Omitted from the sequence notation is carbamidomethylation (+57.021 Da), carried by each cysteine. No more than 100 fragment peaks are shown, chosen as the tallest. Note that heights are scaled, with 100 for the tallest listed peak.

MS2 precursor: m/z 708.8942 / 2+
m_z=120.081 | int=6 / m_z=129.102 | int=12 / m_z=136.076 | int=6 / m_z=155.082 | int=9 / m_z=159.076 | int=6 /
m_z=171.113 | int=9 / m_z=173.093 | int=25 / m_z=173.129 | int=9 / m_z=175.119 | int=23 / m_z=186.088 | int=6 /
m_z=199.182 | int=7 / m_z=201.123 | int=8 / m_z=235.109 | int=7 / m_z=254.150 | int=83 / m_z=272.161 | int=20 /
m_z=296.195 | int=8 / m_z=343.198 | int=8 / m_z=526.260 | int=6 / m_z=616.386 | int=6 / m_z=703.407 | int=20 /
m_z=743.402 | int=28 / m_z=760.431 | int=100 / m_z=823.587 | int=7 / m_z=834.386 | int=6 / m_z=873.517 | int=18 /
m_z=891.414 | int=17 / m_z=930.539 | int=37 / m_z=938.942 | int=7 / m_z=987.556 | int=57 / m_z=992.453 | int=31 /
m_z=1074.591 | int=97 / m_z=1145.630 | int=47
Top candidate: ATVASGGIGSTINIR [confident]
Elemental formula: C59H105N19O21
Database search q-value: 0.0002
Measured neutral mass: 1415.774 Da
Peak assignments: 175.12 (y1); 703.41 (y6); 760.43 (y7); 873.52 (y8); 930.54 (y9); 987.56 (y10); 1074.59 (y11); 1145.63 (y12); 173.09 (b2); 272.16 (b3); 343.20 (b4); 743.40 (y7-NH3); 155.08 (b2-H2O); 254.15 (b3-H2O); 526.26 (b7-H2O); 159.08 (internal AS); 171.11 (internal VA); 173.13 (internal TV-CO); 201.12 (internal TV)

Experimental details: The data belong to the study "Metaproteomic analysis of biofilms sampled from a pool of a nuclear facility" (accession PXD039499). Biofilms were scraped from the walls of a nuclear facility storage pool at four locations. Each sample was analysed once by metaproteomics to identify taxa and compare the functions of the two main genera. Sample conditions: organism: biofilm bacterial community (Sphingomonas, Caulobacter, Acidovorax); material: biofilm scraped from pool wall; setting: storage pool for radioactive materials in a nuclear facility. Protein cleavage by trypsin. Which instrument? Q Exactive HF.